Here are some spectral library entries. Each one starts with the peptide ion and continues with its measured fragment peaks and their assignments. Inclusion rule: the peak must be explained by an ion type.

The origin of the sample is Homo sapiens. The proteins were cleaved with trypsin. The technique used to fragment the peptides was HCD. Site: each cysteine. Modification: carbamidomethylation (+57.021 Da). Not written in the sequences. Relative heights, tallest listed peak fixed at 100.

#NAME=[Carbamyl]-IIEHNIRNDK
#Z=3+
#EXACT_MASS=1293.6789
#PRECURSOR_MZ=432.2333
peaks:
(102.055 3) "immonium E", (110.071 29) "immonium H", (129.102 100) "a1", (130.086 10) "y1-NH3", (147.113 10) "y1",
(157.097 29) "b1", (215.139 6) "IE-CO internal", (243.134 5) "IE internal", (249.098 12) "EH-H2O internal", (252.109 3) "HN internal",
(267.108 8) "EH internal", (270.182 4) "b2", (376.183 5) "y3", (426.557 6) "precursor-NH3³⁺", (439.732 6) "y7-H2O²⁺",
(440.225 10) "y7-NH3²⁺", (448.738 57) "y7²⁺", (494.234 4) "IEHN internal", (499.262 2) "IRND internal", (504.254 32) "y8-H2O²⁺",
(513.259 34) "y8²⁺", (532.283 7) "y4", (560.797 3) "y9-H2O²⁺", (561.289 4) "y9-NH3²⁺", (566.283 2) "b9-NH3²⁺",
(569.802 54) "y9²⁺", (574.795 4) "b9²⁺", (575.291 5) "b9²⁺+i", (645.371 9) "y5", (741.399 3) "y6-H2O",
(742.387 7) "y6-NH3", (759.410 31) "y6", (896.468 14) "y7"
END
How sure: 99%

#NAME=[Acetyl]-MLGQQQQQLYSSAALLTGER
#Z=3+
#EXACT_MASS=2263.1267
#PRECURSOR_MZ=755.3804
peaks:
(186.087 8) "GQ internal", (257.124 23) "QQ internal", (287.142 47) "b2", (299.171 35) "LGQ internal", (317.146 8) "SSAA internal",
(344.162 22) "b3", (361.183 54) "y3", (385.181 13) "QQQ internal", (427.229 13) "LGQQ internal", (442.207 7) "GQQQ internal",
(462.230 75) "y4", (472.220 7) "b4", (575.314 93) "y5", (600.279 13) "b5", (688.398 80) "y6",
(759.434 99) "y7", (830.472 44) "y8", (856.391 10) "b7", (887.958 10) "y16-H2O²⁺", (917.503 61) "y9",
(984.455 19) "b8", (986.520 8) "y10-H2O", (1004.535 100) "y10", (1080.508 7) "b9-NH3", (1097.537 31) "b9",
(1167.598 72) "y11", (1280.681 18) "y12", (1408.739 8) "y13"
END
How sure: 99%

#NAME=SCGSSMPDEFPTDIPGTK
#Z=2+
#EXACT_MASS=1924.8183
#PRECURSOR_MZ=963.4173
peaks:
(129.102 3) "y1-H2O", (213.087 6) "PD internal", (214.082 19) "GSS-H2O internal", (218.060 4) "CG internal", (220.075 4) "a2",
(232.092 4) "GSS internal", (248.070 23) "b2", (248.161 8) "y2", (256.130 7) "PGT internal", (287.081 6) "b3-H2O",
(305.091 14) "b3", (305.182 6) "y3", (314.135 14) "PTD internal", (342.130 14) "PDE internal", (364.129 4) "a4",
(374.113 10) "b4-H2O", (384.224 10) "y4-H2O", (392.124 8) "b4", (402.234 100) "y4", (427.219 11) "PTDI internal",
(461.144 13) "b5-H2O", (461.203 8) "FPTD internal", (479.155 4) "b5", (489.198 21) "PDEF internal", (515.318 24) "y5",
(586.250 3) "PDEFP internal", (592.184 6) "b6-H2O", (630.345 5) "y6", (828.445 50) "y8", (975.513 12) "y9",
(1219.576 8) "y11", (1316.636 61) "y12", (1447.671 9) "y13"
END
How sure: 99%

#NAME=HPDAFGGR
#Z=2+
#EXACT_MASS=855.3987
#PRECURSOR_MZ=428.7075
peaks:
(110.072 100) "immonium H", (112.087 4) "immonium R-NH3", (120.081 6) "immonium F", (158.092 6) "y1-NH3", (175.119 12) "y1",
(185.092 3) "PD-CO internal", (213.087 5) "PD internal", (215.113 2) "y2-NH3", (235.119 18) "b2", (272.136 4) "y3-NH3",
(284.123 3) "PDA internal", (289.162 4) "y3", (332.134 10) "b3-H2O", (360.177 12) "y7²⁺", (419.200 2) "y4-NH3",
(419.701 25) "precursor-H2O²⁺", (436.231 6) "y4", (507.267 36) "y5", (605.267 9) "y6-NH3", (622.294 21) "y6",
(702.319 2) "y7-NH3", (719.346 47) "y7"
END
How sure: 99%

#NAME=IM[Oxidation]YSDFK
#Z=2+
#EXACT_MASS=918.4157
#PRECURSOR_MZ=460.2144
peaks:
(120.081 27) "immonium F", (129.102 33) "y1-H2O", (130.086 16) "y1-NH3", (136.076 21) "immonium Y", (147.113 29) "y1",
(197.128 20) "b2-CH4SO", (261.126 44) "b2", (276.170 11) "y2-H2O", (283.110 9) "M[Oxidation]Y-CO internal", (294.181 100) "y2",
(311.106 5) "M[Oxidation]Y internal", (348.121 4) "YSD-H2O internal", (366.129 19) "YSD internal", (391.196 2) "y3-H2O", (409.208 9) "y3",
(424.191 4) "b3", (428.214 16) "precursor-CH4SO²⁺", (496.239 22) "y4", (513.164 11) "M[Oxidation]YSD internal", (562.247 20) "b5-CH4SO",
(641.289 4) "y5-H2O", (659.303 83) "y5", (742.340 39) "y6-CH4SO", (806.335 46) "y6"
END
How sure: 99%